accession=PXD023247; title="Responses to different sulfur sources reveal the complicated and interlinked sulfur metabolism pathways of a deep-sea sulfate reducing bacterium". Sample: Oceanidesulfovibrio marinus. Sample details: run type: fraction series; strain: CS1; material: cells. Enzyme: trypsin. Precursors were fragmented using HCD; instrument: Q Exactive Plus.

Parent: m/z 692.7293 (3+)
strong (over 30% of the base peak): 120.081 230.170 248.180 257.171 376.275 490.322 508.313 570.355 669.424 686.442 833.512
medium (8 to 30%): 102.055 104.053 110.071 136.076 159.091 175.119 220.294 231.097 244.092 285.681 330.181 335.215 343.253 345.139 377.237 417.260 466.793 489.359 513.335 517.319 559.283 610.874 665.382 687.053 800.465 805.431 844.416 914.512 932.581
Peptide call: [+229.1629]-FIPVFVTENMVGHK[+229.1629]
Reliability: secure
PTMs: a TMT 6/10/11-plex tag on the N-terminus and a TMT 6/10/11-plex tag on K14
Elemental formula: C92[13C]8H156N20[15N]2O23S
Cleavages seen: 11 of 13
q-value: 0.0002
Protein match: Small ribosomal subunit protein uS19 (rpsS, A0A6P1ZCM3)
Position in protein: 57-70
Species: Oceanidesulfovibrio marinus
Ions assigned: y1 376.28, y2 513.34, y2^2 257.17, y3 570.36, y3^2 285.68, y4 669.42, y4^2 335.22, y5 800.47, y6 914.51, b1 377.24, b2 490.32, b4 686.44, b5 833.51, b6 932.58, p-NH3^3 687.05, internal-TE 231.10, internal-EN 244.09, internal-TEN 345.14, imm(E) 102.06, imm(M) 104.05, imm(H) 110.07, imm(F) 120.08, whole tag 230.17